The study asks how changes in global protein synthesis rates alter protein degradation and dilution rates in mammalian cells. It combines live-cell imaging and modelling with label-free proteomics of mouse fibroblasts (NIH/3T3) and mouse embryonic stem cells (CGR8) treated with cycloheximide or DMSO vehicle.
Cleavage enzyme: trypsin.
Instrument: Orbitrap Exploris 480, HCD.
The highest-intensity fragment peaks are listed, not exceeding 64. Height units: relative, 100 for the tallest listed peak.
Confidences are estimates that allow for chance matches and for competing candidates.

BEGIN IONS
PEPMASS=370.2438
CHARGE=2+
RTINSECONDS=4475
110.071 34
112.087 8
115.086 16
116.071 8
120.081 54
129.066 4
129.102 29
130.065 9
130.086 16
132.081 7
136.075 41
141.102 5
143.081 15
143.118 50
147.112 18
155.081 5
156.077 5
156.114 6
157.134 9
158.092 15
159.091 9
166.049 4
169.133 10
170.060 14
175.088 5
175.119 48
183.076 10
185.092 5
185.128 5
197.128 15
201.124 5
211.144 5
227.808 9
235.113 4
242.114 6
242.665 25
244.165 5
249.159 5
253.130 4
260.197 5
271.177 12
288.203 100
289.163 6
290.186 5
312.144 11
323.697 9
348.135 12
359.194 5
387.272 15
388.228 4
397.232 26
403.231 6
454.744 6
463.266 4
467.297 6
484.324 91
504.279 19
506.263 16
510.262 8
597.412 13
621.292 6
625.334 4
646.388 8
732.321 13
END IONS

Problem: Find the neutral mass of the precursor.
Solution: 738.473 Da [(m/z − 1.00728) × 2].

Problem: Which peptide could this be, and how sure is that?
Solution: AALPVIR (confidence 0.98)

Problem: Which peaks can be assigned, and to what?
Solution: 112.087 R-NH3 immonium | 115.086 a2 | 143.081 b2 | 158.092 y1-NH3 | 175.119 y1 | 242.665 y4(2+) | 271.177 y2-NH3 | 288.203 y2 | 387.272 y3 | 467.297 y4-NH3 | 484.324 y4 | 597.412 y5

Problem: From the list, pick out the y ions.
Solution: y1, y2, y3, y4 and y5.

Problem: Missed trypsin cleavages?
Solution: No, none.

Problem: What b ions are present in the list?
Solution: b2.

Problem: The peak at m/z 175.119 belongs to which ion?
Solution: m/z 175.119 is assigned as y1, that is, the last residue (R), charge 1+.